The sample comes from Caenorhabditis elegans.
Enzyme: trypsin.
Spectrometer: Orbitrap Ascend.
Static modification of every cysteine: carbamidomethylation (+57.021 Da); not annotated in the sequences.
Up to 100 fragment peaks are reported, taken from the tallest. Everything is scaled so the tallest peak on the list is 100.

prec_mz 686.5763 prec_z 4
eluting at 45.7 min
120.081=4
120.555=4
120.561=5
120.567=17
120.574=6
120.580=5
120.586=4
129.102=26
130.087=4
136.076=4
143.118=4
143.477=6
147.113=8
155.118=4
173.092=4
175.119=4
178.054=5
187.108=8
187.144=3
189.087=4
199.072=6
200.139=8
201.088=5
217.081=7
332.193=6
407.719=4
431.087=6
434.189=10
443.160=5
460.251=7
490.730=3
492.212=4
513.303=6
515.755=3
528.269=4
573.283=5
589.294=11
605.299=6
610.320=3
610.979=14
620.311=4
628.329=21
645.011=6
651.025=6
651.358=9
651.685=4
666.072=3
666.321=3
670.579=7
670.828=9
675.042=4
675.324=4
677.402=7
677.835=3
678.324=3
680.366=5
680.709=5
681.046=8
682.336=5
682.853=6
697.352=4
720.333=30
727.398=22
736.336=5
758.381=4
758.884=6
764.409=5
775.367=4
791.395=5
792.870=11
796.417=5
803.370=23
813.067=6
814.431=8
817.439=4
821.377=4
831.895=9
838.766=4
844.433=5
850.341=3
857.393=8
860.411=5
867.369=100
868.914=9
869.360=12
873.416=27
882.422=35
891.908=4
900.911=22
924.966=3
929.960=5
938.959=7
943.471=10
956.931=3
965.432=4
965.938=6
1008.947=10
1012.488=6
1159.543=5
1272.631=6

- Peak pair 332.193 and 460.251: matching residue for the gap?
  Spacing 128.058 -> glutamine (Q), residue mass 128.059.

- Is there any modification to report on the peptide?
  Yes, oxidation on M15 and oxidation on M18.

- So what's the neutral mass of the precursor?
  The calculation (m/z − 1.00728) × 4 returns 2742.276 Da.

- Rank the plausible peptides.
  #1 AKAELDVSESELKDM(ox)TIM(ox)MEQGQK (prob. 95%)

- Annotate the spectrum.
  y7 = 867.369, b16++ = 882.422, y6 = 720.333, b16-H2O++ = 873.416, y1-H2O = 129.102, y7-CH4SO = 803.370, y15++ = 900.911, b7 = 727.398, b6 = 628.329, y5 = 589.294, y13++ = 792.870, y17++ = 1008.947, y7++ = 434.189, b9 = 943.471, b15++ = 831.895, parent-CH4SO++++ isotope = 670.828, y15-CH4SO++ = 868.914, int(VS) = 187.108, y1 = 147.113, y14++ = 857.393, b8 = 814.431, b2 = 200.139, parent-CH4SO++++ = 670.579, int(SE) = 217.081, y4 = 460.251, b17++ = 938.959, b12 = 1272.631, b14++ isotope = 758.884, b5 = 513.303, int(SE-H2O) = 199.072, y3 = 332.193, b18++ = 1012.488, y16++ isotope = 965.938, b17-H2O++ = 929.960, int(AE) = 201.088, y12++ = 736.336, b11 = 1159.543, b8-H2O = 796.417, y1-NH3 = 130.087, y16++ = 965.432, int(AE-CO) = 173.092, b18+++ = 675.324, int(SE-CO) = 189.087, b14++ = 758.381, int(KDM(ox)T) = 492.212, b8++ = 407.719, y15-H2O++ = 891.908, y7-NH3 = 850.341, y8++ = 490.730, b6-H2O = 610.320, b10++ = 515.755

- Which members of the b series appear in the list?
  b2, b5, b6, b7, b8, b9, b10, b11, b12, b14, b15, b16, b17 and b18.

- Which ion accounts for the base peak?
  For m/z 867.369, the assignment is y7: the last 7 residues (MMEQGQK), charge 1+.